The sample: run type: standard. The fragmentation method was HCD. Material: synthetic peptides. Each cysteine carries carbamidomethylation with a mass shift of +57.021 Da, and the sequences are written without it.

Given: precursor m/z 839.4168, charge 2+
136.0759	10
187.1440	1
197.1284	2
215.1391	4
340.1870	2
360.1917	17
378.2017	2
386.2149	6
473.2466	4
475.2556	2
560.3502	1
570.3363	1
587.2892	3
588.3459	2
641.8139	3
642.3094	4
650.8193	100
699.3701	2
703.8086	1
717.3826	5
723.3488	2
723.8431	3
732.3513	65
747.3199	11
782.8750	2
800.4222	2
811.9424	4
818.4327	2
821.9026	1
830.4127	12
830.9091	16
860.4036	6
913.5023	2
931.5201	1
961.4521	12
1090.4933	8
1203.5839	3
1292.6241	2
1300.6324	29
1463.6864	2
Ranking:
1) LTYPLETLCNSPNR, probability 99%
Modified residues: only the fixed ones
Formula: C72H116N20O24S
Share of listed intensity explained: 97%
Backbone bonds with an ion: 11 of 13
Observed mass: 1676.819 Da
Stretches of unproven order: P12-R14
Annotated peaks: 386.2149 [y3], 473.2466 [y4], 587.2892 [y5], 747.3199 [y6], 860.4036 [y7], 961.4521 [y8], 1090.4933 [y9], 1203.5839 [y10], 1300.6324 [y11], 650.8193 [y11++], 1463.6864 [y12], 732.3513 [y12++], 782.8750 [y13++], 215.1391 [b2], 378.2017 [b3], 475.2556 [b4], 717.3826 [b6], 818.4327 [b7], 931.5201 [b8], 1292.6241 [b11], 641.8139 [y11-H2O++], 642.3094 [y11-NH3++], 723.3488 [y12-H2O++], 723.8431 [y12-NH3++], 197.1284 [b2-H2O], 360.1917 [b3-H2O], 699.3701 [b6-H2O], 800.4222 [b7-H2O], 913.5023 [b8-H2O], 187.1440 [a2], 830.4127 [precursor-H2O++], 830.9091 [precursor-NH3++], 340.1870 [int PLE], 136.0759 [imm Y]